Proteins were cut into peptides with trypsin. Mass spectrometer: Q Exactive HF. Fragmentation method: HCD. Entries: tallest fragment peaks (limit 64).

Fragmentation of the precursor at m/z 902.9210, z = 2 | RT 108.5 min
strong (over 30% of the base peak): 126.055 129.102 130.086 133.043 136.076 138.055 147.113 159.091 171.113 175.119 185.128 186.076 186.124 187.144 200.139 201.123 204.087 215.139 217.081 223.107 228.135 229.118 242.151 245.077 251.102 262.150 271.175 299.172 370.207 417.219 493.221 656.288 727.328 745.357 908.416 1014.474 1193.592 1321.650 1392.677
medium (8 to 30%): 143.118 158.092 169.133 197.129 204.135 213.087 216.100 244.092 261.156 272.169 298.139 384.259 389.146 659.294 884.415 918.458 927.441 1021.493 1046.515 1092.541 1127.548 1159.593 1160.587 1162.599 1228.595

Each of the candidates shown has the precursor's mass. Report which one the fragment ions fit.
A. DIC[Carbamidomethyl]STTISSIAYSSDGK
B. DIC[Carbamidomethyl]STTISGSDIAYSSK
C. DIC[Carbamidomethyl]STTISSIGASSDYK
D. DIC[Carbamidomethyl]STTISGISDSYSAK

Select A (DIC[Carbamidomethyl]STTISSIAYSSDGK).

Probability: 0.99
Assignments: 129.102 (y_1-H2O), 136.076 (imm. Y), 201.123 (a_2), 133.043 (imm. C(cam)), 1014.474 (y_10), 656.288 (y_6), 493.221 (y_5), 727.328 (y_7), 147.113 (y_1), 229.118 (b_2), 130.086 (y_1-NH3), 186.124 (y_2-H2O), 927.441 (y_9), 389.146 (b_3), 1228.595 (y_12), 204.135 (y_2), 1127.548 (y_11)